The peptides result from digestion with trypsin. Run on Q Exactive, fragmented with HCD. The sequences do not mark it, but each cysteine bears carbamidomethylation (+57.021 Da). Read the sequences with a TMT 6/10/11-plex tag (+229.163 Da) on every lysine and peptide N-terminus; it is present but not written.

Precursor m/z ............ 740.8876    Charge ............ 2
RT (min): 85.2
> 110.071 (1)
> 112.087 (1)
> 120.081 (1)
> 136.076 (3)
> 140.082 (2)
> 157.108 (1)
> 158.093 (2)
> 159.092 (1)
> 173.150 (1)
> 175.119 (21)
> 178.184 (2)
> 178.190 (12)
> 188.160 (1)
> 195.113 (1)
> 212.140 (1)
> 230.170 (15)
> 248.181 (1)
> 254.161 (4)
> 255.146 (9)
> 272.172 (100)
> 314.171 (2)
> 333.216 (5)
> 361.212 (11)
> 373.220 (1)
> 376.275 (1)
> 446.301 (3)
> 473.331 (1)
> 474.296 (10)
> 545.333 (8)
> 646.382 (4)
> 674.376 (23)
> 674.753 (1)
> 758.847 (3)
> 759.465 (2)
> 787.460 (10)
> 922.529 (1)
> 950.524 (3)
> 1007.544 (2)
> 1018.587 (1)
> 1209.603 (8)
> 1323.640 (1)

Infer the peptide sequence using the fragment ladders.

In neutral form, the 2+ precursor at m/z 740.8876 has a mass of 1479.761 Da.

b series, read from the N-terminus, beginning at a proton (1.007):
b1 361.212: +360.205 = M with the terminal +229.16
b2 474.296: +113.084 = L/I
b3 545.333: +71.037 = A
b4 674.376: +129.043 = E
b5 787.460: +113.084 = L/I
b6 950.524: +163.064 = Y
b7 1007.544: +57.020 = G
b9 1209.603: +202.059 = a gap that may be A + M, or D + S (this step gives no order)
Beyond the last b ion, up to the whole peptide (MH+, less water): 253.15 = a gap that may be P + R (this step gives no order)

Reading, N- to C-terminus: MLAELYG<202.059><253.15> (unresolved stretches are given as masses). I and L are not distinguished.

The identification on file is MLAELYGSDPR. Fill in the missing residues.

- SD: calculated 202.059, observed 202.059
- PR: calculated 253.154, observed 253.15
Its calculated mass is 1479.759 Da, and the precursor gives 1479.761.

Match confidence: 0.99
Matched peaks: y1 (175.119), y2 (272.172), b1 (361.212), b2 (474.296), b3 (545.333), b4 (674.376), b5 (787.460), b6 (950.524), b7 (1007.544), b9 (1209.603), y1-H2O (157.108), y1-NH3 (158.093), y2-H2O (254.161), y2-NH3 (255.146), a1 (333.216), a2 (446.301), a4 (646.382), a5 (759.465), a6 (922.529), int. LAE (314.171), immonium R-NH3 (112.087), immonium Y (136.076), cleaved tag (230.170)